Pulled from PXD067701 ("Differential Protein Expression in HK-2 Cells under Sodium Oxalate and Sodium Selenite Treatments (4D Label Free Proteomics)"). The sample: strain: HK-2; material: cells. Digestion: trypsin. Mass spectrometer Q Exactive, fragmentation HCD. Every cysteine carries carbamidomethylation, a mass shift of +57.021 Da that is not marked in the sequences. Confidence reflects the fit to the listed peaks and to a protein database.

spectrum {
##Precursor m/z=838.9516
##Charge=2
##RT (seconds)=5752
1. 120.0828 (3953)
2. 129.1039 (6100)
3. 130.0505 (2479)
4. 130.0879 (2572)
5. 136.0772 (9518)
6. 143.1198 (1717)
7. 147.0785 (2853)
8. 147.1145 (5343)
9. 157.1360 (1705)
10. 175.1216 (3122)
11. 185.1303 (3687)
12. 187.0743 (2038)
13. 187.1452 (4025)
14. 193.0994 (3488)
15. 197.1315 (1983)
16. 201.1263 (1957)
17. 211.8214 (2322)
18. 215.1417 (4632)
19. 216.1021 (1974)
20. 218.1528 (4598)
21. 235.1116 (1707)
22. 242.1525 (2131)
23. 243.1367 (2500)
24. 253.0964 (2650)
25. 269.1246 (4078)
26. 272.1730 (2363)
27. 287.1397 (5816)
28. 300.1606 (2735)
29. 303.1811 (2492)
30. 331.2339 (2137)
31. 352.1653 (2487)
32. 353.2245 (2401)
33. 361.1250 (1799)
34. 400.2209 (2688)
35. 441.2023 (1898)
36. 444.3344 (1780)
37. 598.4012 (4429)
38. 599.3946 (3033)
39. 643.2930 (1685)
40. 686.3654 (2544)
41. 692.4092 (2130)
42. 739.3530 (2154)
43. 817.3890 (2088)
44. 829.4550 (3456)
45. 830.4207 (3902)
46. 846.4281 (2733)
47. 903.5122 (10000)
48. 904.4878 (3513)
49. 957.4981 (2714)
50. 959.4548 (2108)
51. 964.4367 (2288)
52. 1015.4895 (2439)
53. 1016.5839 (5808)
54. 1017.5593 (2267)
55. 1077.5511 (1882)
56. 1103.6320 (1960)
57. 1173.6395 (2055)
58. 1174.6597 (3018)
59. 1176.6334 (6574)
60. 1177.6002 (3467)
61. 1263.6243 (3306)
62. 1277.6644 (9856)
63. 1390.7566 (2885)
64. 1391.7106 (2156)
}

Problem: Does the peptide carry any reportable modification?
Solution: No, nothing to report.

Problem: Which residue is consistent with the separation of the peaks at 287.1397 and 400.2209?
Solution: It works out to 113.0812, which fits leucine or isoleucine (L/I) (residue mass 113.0841).

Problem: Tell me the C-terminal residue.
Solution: K = lysine.

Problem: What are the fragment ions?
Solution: {"129.1039": "y1-H2O+", "130.0879": "y1-NH3+", "147.1145": "y1+", "201.1263": "y2-NH3+", "218.1528": "y2+", "269.1246": "b3-H2O+", "287.1397": "b3+", "331.2339": "y3+", "400.2209": "b4+", "643.2930": "b6-H2O+", "829.4550": "y7-NH3+", "830.4207": "precursor-NH3++", "903.5122": "y8+", "1016.5839": "y9+", "1176.6334": "y10+", "1277.6644": "y11+", "1390.7566": "y12+"}

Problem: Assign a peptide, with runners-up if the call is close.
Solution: ASQLTCLGCLELIAK (near certain, 99%)

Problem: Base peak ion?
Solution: It is y8+ at m/z 903.5122: the last 8 residues (GCLELIAK), charge 1+.

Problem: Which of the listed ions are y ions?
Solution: y1, y2, y3, y8, y9, y10, y11 and y12.